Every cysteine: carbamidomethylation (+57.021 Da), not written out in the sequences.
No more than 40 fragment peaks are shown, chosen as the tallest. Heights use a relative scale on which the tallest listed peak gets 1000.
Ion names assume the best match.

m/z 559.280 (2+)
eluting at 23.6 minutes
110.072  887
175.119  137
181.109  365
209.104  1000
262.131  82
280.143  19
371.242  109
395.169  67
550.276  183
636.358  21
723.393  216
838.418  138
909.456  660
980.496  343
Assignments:
209.104: b2
110.072: immonium H
909.456: y9
181.109: a2
980.496: y10
723.393: y7
550.276: precursor-H2O++
838.418: y8
175.119: y1
371.242: y3
262.131: b3-H2O
395.169: b4
636.358: y6
280.143: b3
Potential peptides:
- HAADSGAHPVR (high)
Modified residues: none
Molecular formula: C46H72N18O15
Intensity explained: 100%
Bonds covered: 7 of 10
Source protein: Homocysteine S-methyltransferase family protein (PP_0658, Q88Q40)
Taxon: Pseudomonas putida
Measured neutral mass: 1116.545 Da
Residues the ladder does not order: G6-H8, P9-V10

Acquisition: The sample analysed here came from Pseudomonas putida KT2440. Sample conditions: strain: PaW85 (KT2440 isogenic); material: whole cells; genotype: wild type; medium: M9 glucose + casamino acids; time: mid-log phase. Digest: trypsin. Data were collected on LTQ Orbitrap XL.